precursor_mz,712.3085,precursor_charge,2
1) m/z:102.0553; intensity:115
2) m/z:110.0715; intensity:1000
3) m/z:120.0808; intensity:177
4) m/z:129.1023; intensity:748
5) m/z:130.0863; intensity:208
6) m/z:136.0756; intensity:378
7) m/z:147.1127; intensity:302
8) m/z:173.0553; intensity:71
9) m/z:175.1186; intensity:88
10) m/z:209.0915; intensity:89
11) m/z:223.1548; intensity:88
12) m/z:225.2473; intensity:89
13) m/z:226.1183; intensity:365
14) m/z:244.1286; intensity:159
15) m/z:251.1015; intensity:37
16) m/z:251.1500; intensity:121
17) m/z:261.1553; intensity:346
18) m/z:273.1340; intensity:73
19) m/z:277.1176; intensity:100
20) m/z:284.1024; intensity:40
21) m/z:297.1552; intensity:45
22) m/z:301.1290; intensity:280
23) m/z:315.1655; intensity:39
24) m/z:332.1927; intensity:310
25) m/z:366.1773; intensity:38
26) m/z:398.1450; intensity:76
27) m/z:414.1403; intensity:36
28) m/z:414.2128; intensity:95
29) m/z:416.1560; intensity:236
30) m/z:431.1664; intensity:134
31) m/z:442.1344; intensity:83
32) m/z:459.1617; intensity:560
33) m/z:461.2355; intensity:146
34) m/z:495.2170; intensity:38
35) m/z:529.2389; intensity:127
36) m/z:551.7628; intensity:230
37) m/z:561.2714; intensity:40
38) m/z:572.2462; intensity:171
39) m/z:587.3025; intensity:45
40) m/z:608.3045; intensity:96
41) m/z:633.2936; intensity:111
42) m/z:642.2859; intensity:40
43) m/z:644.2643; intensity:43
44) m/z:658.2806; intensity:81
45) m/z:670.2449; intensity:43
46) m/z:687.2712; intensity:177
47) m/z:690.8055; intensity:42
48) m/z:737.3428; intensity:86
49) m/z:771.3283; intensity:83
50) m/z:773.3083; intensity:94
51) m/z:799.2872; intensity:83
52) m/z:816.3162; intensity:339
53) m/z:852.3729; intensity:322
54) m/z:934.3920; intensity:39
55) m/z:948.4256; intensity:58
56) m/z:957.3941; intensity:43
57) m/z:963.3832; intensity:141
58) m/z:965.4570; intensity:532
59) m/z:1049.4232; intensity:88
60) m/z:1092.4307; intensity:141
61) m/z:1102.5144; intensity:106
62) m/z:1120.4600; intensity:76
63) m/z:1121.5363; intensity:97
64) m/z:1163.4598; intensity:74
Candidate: (+43.01)-DYHLDEFEANK
Match confidence: 90%
Modified residues: carbamylation on the N-terminus
Mass error: -1.9 ppm
Bond coverage: 10 of 10
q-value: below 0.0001
Protein: Myoferlin (Myof, Q69ZN7)
Position in protein: 1691-1701
Order taken from the database: none
Labelled peaks: y1+ 147.1127, y2+ 261.1553, y3+ 332.1927, y4+ 461.2355, y5+ 608.3045, y6+ 737.3428, y7+ 852.3729, y8+ 965.4570, y9+ 1102.5144, y9++ 551.7628, y10++ 633.2936, b3+ 459.1617, b4+ 572.2462, b5+ 687.2712, b6+ 816.3162, b7+ 963.3832, b8+ 1092.4307, b9+ 1163.4598, y1-H2O+ 129.1023, y1-NH3+ 130.0863, y2-NH3+ 244.1286, y3-NH3+ 315.1655, y8-NH3+ 948.4256, a3+ 431.1664, int. HL-CO 223.1548, int. HL 251.1500, int. YH-CO 273.1340, int. EF 277.1176, int. YH 301.1290, int. HLD 366.1773, int. YHL 414.2128, int. HLDE 495.2170, int. YHLD 529.2389, imm(E) 102.0553, imm(H) 110.0715, imm(F) 120.0808, imm(Y) 136.0756

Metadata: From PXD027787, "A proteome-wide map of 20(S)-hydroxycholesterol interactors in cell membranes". Sample organism: Mus musculus. Experimental condition: strain: NIH3T3; material: cell lysate; extract: biotinylated 20(S)-hydroxycholesterol probe pulldown. The protease here was trypsin. Frag. method: HCD.